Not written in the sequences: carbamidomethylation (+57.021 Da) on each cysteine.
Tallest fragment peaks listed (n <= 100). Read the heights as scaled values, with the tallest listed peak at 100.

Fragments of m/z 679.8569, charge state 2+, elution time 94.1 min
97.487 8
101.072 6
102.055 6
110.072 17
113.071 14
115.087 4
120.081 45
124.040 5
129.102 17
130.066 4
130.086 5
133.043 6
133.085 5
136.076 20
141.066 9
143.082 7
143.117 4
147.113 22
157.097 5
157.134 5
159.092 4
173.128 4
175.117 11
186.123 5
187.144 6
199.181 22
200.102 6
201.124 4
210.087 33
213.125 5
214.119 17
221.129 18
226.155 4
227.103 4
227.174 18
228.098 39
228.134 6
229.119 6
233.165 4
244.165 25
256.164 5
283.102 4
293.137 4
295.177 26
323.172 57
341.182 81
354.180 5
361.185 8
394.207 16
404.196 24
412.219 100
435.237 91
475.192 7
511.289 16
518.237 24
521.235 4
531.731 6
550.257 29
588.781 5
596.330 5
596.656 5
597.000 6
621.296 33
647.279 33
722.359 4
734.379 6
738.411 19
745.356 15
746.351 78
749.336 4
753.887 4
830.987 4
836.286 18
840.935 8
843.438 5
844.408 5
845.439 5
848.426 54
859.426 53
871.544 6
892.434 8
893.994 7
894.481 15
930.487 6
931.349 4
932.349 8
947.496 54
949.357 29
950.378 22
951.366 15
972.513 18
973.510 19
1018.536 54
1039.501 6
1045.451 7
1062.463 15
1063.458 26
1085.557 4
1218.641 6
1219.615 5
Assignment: [Carbamyl]-PSLAVNLADPYR
Chance of being right: 99%
Runners-up: none found
Modified residues: carbamylation on the N-terminus
Molecular formula: C60H95N17O19
Matched intensity: 47%
Protein's organism: Homo sapiens
Assignments:
113.071 → a1
136.076 → immonium Y
141.066 → b1
173.128 → int. SL-CO
175.117 → y1
186.123 → int. VN-CO
200.102 → a2
201.124 → int. SL
210.087 → b2-H2O
214.119 → int. VN
228.098 → b2
228.134 → int. NL
323.172 → b3-H2O
341.182 → b3
394.207 → b4-H2O
412.219 → b4
435.237 → y3
511.289 → b5
550.257 → y4
621.296 → y5
734.379 → y6
738.411 → b7
848.426 → y7
930.487 → y8-NH3
947.496 → y8
1018.536 → y9
1218.641 → y11

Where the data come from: Material from Homo sapiens was analysed. Conditions of this sample: strain: U2OS; treatment: untreated; time: 0 h; extract: His10-SUMO-2 conjugate purification (denaturing). The proteins had been digested by trypsin. Ions fragmented via HCD.